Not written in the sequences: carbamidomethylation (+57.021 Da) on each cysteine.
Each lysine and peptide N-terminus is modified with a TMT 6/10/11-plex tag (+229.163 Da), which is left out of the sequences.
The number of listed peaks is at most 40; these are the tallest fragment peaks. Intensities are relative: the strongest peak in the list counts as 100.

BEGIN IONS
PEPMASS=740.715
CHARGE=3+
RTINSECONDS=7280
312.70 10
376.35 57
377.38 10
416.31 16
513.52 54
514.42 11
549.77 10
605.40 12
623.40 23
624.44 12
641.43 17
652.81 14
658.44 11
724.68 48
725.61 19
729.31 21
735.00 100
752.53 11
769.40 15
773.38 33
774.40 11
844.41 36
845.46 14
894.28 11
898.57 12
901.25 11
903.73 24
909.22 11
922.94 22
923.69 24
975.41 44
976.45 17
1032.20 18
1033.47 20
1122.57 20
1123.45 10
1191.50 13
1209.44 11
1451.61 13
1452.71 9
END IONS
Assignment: ADLEDAMFSLEQQHK - confident, 99%
Explained intensity: 79%
Cleavages seen: 12 of 14
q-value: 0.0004
Protein: Uncharacterized protein (LOC115597382, A0A671UYZ0)
Protein positions: 21-35
Taxon: Sparus aurata
Neutral mass: 2219.123 Da
Peaks accounted for:
376.35 y1
377.38 y1+i
416.31 b2
513.52 y2
514.42 y2+i
549.77 y7(2+)
605.40 b9(2+)
623.40 y8(2+) or y3-H2O
641.43 y3
652.81 b10-H2O(2+)
658.44 b4
724.68 y10(2+)
735.00 parent-H2O(3+)
752.53 y4-NH3
769.40 y4
773.38 b5
774.40 b5+i
844.41 b6
845.46 b6+i
898.57 y5
922.94 b14(2+)
975.41 b7
976.45 b7+i
1122.57 b8
1123.45 b8+i
1191.50 b9-H2O
1209.44 b9
1451.61 b11
1452.71 b11+i

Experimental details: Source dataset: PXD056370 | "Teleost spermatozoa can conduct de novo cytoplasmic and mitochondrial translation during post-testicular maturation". The sample analysed here came from Sparus aurata. Proteolysis was carried out with trypsin. Fragmentation by CID. Fragment tolerance: 0.5 m/z.